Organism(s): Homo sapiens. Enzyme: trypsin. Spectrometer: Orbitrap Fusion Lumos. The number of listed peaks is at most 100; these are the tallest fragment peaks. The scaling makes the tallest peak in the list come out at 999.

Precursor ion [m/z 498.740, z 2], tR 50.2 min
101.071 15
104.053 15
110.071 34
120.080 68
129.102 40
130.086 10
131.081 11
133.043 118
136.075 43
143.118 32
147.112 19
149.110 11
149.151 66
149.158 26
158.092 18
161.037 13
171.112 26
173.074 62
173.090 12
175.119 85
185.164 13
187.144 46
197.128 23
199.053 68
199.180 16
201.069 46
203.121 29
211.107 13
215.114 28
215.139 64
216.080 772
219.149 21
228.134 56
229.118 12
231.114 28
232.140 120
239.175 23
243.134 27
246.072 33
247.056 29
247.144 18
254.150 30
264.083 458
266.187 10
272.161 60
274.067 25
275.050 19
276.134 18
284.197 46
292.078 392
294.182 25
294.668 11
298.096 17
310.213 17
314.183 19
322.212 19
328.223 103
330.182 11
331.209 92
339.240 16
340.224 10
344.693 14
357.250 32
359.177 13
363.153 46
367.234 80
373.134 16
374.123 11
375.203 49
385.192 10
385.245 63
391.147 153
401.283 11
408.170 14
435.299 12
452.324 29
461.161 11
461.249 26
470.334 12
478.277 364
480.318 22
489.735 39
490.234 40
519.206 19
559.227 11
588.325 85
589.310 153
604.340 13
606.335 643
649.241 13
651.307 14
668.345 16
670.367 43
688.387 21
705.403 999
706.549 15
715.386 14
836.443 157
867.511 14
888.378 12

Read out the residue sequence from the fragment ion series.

Taking the precursor at m/z 498.740 with its charge of 2+, we get a neutral mass of 995.465 Da.

y series from the C-terminal end, starting value H2O + H+ (19.018):
y1 175.119: +156.101 = R
y2 232.140: +57.021 = G
y3 331.209: +99.069 = V
y4 478.277: +147.068 = F
y5 606.335: +128.058 = Q
y6 705.403: +99.068 = V
y7 836.443: +131.040 = M
Intact peptide (MH+) less the final y ion: 160.03 = C(+57.02)

Series: b; read from: N-terminus; start: a proton (1.007):
b2 292.078: +291.071 = possibly C(+57.02) + M (order not shown)
b3 391.147: +99.069 = V
b4 519.206: +128.059 = Q

Match = C[Carbamidomethyl]MVQFVGR, mass (calc.) = 995.468 Da.

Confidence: 99%
Annotated peaks:
immonium Q: 101.071
immonium M: 104.053
immonium F: 120.080
a1: 133.043
y1-NH3: 158.092
y1: 175.119
int MV-CO: 203.121
y2-NH3: 215.114
int FV-CO: 219.149
int VQ: 228.134
int MV: 231.114
y2: 232.140
int FV: 247.144
a2: 264.083
b2-H2O: 274.067
int QF: 276.134
b2: 292.078
y3-NH3: 314.183
y3: 331.209
y6-NH3 2+: 344.693
int MVQ: 359.177
a3: 363.153
b3-H2O: 373.134
int VQF: 375.203
b3: 391.147
y4-NH3: 461.249
y4: 478.277
parent-H2O 2+: 489.735
parent-H2O 2+ iso1: 490.234
b4: 519.206
y5-NH3: 589.310
y5: 606.335
b5-NH3: 649.241
y6: 705.403
y7: 836.443